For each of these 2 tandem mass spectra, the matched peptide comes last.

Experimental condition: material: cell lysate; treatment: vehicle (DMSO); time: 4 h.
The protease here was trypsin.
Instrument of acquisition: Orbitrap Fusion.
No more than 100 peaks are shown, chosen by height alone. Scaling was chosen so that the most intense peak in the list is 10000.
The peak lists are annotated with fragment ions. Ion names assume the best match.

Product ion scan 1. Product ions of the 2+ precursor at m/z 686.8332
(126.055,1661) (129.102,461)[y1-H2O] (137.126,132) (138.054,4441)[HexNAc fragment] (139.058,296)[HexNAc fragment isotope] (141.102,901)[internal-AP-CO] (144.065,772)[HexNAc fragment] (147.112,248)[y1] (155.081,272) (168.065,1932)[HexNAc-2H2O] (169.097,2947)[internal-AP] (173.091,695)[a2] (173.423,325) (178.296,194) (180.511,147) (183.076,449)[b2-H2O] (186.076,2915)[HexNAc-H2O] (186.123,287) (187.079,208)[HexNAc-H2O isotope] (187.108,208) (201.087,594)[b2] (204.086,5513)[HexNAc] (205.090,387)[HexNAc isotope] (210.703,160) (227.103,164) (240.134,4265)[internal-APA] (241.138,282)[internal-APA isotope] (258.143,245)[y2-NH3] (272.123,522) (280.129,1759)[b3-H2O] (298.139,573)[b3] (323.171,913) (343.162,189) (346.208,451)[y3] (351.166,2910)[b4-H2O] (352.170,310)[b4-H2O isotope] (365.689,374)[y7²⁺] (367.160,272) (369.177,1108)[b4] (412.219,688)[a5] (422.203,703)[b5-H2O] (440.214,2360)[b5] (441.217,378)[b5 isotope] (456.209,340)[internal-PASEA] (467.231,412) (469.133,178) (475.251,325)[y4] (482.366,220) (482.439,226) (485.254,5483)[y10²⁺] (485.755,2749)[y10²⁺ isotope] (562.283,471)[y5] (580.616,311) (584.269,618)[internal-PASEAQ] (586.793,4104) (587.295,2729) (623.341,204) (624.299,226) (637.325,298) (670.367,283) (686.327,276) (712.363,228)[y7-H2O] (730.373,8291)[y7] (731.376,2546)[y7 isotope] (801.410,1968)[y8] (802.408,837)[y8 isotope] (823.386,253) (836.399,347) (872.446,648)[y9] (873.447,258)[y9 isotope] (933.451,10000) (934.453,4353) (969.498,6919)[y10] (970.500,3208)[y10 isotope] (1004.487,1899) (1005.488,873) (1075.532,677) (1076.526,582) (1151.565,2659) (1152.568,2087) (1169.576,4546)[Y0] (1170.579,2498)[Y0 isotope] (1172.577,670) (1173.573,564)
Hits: {"EAPAAPAS(+203.08)EAQK": "90%"}
Theoretical neutral mass: 1371.6518 Da | Cleavages seen: 8 of 11

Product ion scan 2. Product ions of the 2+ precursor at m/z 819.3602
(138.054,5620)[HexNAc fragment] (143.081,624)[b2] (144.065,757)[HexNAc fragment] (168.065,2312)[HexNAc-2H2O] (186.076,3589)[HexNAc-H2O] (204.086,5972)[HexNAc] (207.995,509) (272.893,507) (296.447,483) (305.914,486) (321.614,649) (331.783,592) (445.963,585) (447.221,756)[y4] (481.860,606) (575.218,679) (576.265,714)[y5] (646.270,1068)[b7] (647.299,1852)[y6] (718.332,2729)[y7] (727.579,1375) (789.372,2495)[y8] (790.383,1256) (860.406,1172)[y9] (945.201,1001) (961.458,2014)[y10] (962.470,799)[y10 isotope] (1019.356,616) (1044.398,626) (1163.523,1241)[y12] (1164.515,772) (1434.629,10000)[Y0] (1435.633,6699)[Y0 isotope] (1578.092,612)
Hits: {"AAESDTAAAAENGEK plus O-linked sugar of composition HexNAc1 (+203.079 Da), site not determined": "90%"}